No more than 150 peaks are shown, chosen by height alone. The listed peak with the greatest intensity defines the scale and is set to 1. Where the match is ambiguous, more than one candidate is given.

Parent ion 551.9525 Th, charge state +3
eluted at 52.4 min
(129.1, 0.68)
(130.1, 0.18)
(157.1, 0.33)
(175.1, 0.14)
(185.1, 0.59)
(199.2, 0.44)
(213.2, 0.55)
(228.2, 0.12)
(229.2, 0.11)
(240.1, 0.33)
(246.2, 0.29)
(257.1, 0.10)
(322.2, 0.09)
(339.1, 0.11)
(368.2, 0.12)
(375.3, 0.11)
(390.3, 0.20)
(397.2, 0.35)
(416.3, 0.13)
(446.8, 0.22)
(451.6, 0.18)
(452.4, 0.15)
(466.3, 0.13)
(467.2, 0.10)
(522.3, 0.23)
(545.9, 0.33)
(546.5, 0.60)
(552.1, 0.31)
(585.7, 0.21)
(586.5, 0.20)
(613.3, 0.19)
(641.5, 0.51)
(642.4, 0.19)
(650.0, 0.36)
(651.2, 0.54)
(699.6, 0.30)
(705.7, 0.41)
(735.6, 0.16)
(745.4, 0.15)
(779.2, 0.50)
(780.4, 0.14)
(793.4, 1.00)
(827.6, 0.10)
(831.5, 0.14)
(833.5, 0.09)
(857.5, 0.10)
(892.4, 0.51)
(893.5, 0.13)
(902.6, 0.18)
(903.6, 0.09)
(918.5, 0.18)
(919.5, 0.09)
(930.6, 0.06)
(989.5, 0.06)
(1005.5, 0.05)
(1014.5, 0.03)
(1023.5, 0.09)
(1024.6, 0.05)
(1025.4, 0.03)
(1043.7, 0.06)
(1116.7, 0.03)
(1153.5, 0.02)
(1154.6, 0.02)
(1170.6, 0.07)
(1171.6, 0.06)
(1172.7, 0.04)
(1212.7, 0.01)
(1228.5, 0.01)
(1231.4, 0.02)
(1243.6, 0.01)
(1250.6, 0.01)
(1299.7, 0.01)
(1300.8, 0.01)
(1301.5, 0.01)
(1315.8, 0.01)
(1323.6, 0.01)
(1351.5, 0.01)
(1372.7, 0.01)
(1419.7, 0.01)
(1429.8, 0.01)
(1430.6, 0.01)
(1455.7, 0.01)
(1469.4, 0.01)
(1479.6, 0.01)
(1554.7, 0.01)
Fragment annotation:
mz,ion
129.1,b2++
157.1,y1-H2O
175.1,y1
228.2,y2-H2O
240.1,b2-NH3
246.2,y2
257.1,b2
339.1,b3-NH3
375.3,y3
390.3,y6++
446.8,y7++
466.3,b4-H2O
522.3,y4
545.9,prec-H2O+++
585.7,y9++
613.3,b5-H2O
650.0,y10++
651.2,y5
699.6,y11++
779.2,y6
892.4,y7
893.5,y7 13C
1005.5,y8-H2O
1023.5,y8
1024.6,y8 13C
1170.6,y9
1171.6,y9 13C
Proposed sequence: QQVQFMLKEFEAR
Confidence in the match: 0.99
PTMs: none
Formula: C74H116N20O21S
Calculated monoisotopic mass: 1652.8345 Da
Error: +0.7 ppm
Share of listed intensity explained: 44%
Protein's organism: Mus musculus
Precursor neutral mass: 1652.836 Da

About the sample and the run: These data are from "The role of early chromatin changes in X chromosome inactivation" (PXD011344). The sample comes from Mus musculus. Recorded for this sample: strain: TX1072 female embryonic stem cell line or derived clone; material: embryonic stem cell nuclear extract; extract: anti-FLAG immunoprecipitation, on-bead digest. Protein cleavage by trypsin. Instrument: Orbitrap Fusion; fragmentation: HCD. Expect fragment mass errors of up to 0.5 m/z.